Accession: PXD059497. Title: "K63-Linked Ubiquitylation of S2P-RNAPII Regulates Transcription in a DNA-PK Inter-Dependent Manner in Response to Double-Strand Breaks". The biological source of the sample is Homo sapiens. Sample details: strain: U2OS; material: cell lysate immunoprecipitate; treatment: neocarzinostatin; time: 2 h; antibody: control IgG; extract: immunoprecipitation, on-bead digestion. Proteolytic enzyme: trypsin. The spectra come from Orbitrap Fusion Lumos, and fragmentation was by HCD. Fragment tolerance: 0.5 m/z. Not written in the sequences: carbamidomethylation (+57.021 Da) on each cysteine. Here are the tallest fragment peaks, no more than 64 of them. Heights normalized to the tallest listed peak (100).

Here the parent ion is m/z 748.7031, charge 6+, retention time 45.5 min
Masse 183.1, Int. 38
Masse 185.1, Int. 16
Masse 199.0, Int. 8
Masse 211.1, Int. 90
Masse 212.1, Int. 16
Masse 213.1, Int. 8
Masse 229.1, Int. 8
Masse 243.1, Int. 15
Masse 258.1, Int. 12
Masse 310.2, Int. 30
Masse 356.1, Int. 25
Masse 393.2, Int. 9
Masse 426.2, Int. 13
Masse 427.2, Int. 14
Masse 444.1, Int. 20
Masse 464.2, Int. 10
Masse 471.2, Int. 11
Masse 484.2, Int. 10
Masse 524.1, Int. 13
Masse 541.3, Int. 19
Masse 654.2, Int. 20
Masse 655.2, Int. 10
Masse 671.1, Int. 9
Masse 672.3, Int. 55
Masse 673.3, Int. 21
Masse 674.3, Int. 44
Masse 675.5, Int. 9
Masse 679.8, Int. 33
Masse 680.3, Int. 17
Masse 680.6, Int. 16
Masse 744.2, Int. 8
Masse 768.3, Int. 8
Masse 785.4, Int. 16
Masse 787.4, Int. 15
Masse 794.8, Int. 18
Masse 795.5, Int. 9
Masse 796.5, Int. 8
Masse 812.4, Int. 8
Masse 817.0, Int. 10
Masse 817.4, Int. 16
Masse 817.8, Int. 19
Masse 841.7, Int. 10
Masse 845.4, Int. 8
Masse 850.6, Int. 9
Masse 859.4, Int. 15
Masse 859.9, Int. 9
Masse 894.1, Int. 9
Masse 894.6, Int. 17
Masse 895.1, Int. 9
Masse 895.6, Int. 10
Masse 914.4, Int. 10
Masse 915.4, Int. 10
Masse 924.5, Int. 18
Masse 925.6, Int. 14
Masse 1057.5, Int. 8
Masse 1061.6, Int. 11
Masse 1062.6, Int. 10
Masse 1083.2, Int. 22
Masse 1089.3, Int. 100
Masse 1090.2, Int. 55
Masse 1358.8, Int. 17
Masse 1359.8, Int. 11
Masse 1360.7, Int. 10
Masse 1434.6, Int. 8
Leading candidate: QEDAPMIEPLVPEEKMETKTESSGIETEPTVHHLPLSTEK (very likely, 90%)
Elemental formula: C193H312N48O70S2
Theoretical neutral mass: 4486.1771 Da
Error: -0.5 ppm
Share of listed intensity explained: 39%
Bonds covered: 13 of 39
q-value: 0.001
Protein: Isoform 2 of Band 4.1-like protein 3 (EPB41L3, Q9Y2J2-2)
Residues: 589-628
Neutral mass: 4486.175 Da
Residues the ladder does not order: Q1-E2, D3-A4, P9-V11, P12-E28, P29-V31, P35-L36, S37-K40
Fragment assignments:
464.2,y4
674.3,y6
787.4,y7
924.5,y8
1061.6,y9
1358.8,y12
679.8,y12++
1089.3,y29+++
258.1,b2
444.1,b4
541.3,b5
672.3,b6
785.4,b7
914.4,b8
426.2,b4-H2O
427.2,b4-NH3
768.3,b7-NH3
673.3,b6 iso1
675.5,y6 iso1
1359.8,y12 iso1